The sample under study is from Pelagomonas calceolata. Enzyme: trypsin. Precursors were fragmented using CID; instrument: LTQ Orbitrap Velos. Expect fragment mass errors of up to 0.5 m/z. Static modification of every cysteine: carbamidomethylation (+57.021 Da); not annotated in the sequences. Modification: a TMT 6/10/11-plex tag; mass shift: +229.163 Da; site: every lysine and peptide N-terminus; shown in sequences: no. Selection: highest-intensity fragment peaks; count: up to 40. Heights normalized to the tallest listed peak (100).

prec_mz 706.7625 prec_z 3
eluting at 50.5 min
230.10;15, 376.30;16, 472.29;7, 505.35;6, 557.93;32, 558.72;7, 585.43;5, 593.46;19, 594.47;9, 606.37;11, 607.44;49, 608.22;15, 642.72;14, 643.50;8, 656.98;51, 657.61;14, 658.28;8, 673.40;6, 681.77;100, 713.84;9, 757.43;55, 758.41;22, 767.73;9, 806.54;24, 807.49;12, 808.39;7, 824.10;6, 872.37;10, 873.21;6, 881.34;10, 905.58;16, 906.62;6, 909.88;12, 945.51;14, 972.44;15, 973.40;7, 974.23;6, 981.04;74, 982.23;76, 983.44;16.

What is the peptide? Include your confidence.
AGNLGDKVVLSTEK
Posterior probability: 99%
Other possibilities: none

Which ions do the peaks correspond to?
681.77: y8^2, 757.43: b6, 656.98: b9^2, 607.44: b8^2, 557.93: b7^2, 806.54: y5, 758.41: b6 isotope, 376.30: y1, 905.58: y6, 909.88: y13^2, 606.37: y3, 881.34: y12^2, 872.37: b13^2 or y12-H2O^2, 767.73: y10^2, 713.84: b10^2, 472.29: b3, 824.10: y11^2, 906.62: y6 isotope, 505.35: y2, 585.43: b4

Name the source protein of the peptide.
Large ribosomal subunit protein eL22 (PECAL_4P18120, A0A8J2SX09), residues 65 to 78; it is shared, with other genes numbering 1.

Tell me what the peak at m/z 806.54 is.
The ion observed at m/z 806.54 is y5. It represents the last 5 residues (LSTEK), charge 1+.

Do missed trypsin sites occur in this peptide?
1 altogether: after K7.